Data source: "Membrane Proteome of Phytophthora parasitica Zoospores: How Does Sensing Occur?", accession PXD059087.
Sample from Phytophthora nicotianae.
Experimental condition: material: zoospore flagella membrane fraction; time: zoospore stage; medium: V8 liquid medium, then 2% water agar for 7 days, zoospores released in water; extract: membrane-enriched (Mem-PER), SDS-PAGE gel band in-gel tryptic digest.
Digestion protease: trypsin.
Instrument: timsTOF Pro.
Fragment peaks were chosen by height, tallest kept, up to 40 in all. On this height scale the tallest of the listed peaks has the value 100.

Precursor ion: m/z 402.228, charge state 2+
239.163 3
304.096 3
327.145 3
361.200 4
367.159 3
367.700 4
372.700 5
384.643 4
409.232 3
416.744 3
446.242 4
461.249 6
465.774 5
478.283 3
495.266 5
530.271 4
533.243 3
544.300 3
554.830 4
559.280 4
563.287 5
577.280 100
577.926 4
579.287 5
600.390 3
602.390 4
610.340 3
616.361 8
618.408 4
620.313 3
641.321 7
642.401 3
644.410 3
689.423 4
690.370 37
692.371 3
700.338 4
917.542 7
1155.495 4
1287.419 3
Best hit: LIMDGVR [toss-up] / IIMDGVR [toss-up] / LLMDGVR [long shot]
Ion assignments (top candidate): {"304.096": "int MDG", "446.242": "y4", "530.271": "b5", "577.280": "y5", "690.370": "y6"}